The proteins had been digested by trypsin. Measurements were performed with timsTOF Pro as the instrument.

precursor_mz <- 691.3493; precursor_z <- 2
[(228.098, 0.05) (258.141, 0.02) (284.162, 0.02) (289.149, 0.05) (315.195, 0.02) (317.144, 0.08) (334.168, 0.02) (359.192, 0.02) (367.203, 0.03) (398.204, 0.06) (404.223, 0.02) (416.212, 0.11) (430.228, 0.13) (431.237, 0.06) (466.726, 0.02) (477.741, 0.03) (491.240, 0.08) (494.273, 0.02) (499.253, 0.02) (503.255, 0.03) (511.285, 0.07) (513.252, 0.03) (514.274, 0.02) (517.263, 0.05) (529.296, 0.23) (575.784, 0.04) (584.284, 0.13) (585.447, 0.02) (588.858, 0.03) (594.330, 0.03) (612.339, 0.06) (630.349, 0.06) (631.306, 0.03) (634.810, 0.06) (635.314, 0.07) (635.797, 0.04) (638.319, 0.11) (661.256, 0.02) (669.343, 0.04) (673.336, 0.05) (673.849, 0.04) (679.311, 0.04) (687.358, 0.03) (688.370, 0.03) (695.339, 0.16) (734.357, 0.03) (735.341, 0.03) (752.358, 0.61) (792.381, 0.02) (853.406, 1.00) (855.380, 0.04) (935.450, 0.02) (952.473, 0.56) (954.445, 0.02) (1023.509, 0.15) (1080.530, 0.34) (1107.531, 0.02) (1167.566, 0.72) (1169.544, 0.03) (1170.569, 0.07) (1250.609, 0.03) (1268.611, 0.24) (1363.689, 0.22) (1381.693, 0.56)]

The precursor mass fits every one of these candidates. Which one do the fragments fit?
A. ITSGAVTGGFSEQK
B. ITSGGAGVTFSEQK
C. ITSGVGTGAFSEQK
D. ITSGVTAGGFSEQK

A fits best. Matched b and y ions stand at 18 for A, 11 for B, 10 for C and 14 for D.

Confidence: firm, 99%
Labelled peaks:
- 491.240: y4
- 638.319: y5
- 695.339: y6
- 752.358: y7
- 853.406: y8
- 952.473: y9
- 1023.509: y10
- 1080.530: y11
- 1167.566: y12
- 584.284: y12(2+)
- 1268.611: y13
- 634.810: y13(2+)
- 359.192: b4
- 430.228: b5
- 529.296: b6
- 630.349: b7
- 687.358: b8
- 1107.531: b12
- 258.141: y2-NH3
- 935.450: y9-NH3
- 503.255: y10-H2O(2+)
- 1250.609: y13-H2O
- 284.162: b3-H2O
- 511.285: b6-H2O
- 612.339: b7-H2O
- 1381.693: parent
- 317.144: int(TSGA)
- 635.314: y13(2+) iso1